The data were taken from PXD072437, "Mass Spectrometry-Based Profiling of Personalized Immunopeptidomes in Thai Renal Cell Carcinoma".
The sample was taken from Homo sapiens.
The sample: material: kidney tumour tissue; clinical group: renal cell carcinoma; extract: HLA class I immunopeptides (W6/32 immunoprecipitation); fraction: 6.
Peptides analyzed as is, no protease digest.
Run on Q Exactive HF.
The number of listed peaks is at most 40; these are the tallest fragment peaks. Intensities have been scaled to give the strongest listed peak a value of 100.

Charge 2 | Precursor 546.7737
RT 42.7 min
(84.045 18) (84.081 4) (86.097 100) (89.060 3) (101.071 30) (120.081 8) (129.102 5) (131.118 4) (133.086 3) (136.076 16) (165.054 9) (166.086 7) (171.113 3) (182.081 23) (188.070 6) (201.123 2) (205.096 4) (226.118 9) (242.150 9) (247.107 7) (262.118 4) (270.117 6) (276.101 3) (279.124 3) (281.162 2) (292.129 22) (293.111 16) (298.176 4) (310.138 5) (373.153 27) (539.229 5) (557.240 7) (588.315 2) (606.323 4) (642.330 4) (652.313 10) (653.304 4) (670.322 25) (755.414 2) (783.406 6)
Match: PQM(+15.99)PSLLQY, probability 0.99
Calculated monoisotopic mass: 1091.5321 Da | Mass error: +0.7 ppm | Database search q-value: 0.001 | Protein: General transcription factor IIH subunit 3 (GTF2H3, Q13889) | Position in protein: 218-226 | Species: Homo sapiens | Residues the ladder does not order: P1-Q2, P4-S5
Fragment assignments: imm L/I (86.097), imm Q (101.071), b(3) (373.153), b(6) (670.322), y(1) (182.081), y(2)-H2O (292.129), imm Q-NH3 (84.045), imm Y (136.076), y(2)-NH3 (293.111), b(6)-H2O (652.313), b(2) (226.118), LQ internal (242.150), b(5) (557.240), b(7) (783.406), b(5)-H2O (539.229), y(2) (310.138), b(6)-CH4SO (606.323), a(6) (642.330), PSL internal (298.176), QM(+15.99) internal (276.101), a(7) (755.414), SL internal (201.123)